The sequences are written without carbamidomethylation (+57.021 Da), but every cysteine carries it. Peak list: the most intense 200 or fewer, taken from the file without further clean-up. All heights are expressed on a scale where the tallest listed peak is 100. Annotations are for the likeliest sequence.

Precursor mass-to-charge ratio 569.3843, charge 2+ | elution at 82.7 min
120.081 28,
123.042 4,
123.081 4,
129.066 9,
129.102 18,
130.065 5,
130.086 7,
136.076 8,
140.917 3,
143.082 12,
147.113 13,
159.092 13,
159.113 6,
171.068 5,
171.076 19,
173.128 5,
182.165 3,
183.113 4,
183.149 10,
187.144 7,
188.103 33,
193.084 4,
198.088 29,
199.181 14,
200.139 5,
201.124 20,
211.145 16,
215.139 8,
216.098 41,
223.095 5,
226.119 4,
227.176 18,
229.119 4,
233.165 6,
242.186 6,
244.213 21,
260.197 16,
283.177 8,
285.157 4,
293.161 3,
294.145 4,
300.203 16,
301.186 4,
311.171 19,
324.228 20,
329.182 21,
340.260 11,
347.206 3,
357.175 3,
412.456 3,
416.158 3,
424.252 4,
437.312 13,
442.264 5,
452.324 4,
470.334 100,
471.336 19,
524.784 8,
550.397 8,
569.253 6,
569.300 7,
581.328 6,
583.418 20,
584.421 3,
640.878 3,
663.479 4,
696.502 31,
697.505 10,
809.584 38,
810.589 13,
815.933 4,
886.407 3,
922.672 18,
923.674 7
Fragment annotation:
- y1 +K, 147.113
- y2 +L, 260.197
- y4 +PI, 470.334
- y5 +I, 583.418
- y6 +I, 696.502
- y7 +I, 809.584
- y8 +L, 922.672
- b2 +NT, 216.098
- b3 +L, 329.182
- b4 +I, 442.264
- y1-H2O, 129.102
- y1-NH3, 130.086
- y2-H2O, 242.186
- y4-H2O, 452.324
- b2-H2O, 198.088
- b3-H2O, 311.171
- b4-H2O, 424.252
- a2, 188.103
- a3, 301.186
- IP-CO internal, 183.149
- TL-CO internal, 187.144
- LI-CO internal, 199.181
- IP internal, 211.145
- TL internal, 215.139
- LI internal, 227.176
- IIP internal, 324.228
- LII internal, 340.260
- IIIP internal, 437.312
- y4 isotope, 471.336
- y5 isotope, 584.421
- y6 isotope, 697.505
- y7 isotope, 810.589
- y8 isotope, 923.674
Suggested sequence: NTLIIIPILK (confidence 0.99)
Formula: C55H100N12O13 | Monoisotopic mass: 1136.7533 Da | Precursor error: +0.7 ppm | Share of listed intensity explained: 67% | Backbone bonds with an ion: 7 of 9 | Organism: Entamoeba histolytica | Precursor neutral mass: 1136.754 Da | Residues the ladder does not order: N1-T2, P7-I8

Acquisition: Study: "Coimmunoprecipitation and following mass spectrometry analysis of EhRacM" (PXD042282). Species sampled: Entamoeba histolytica HM-1:IMSS. Sample conditions: strain: HM-1:IMSS; material: trophozoites; genotype: HA-EhRacM overexpression; treatment: DSP crosslinking; medium: BIS medium; extract: anti-HA co-immunoprecipitation eluate. Protein cleavage by trypsin. Acquisition instrument: Orbitrap Fusion Lumos.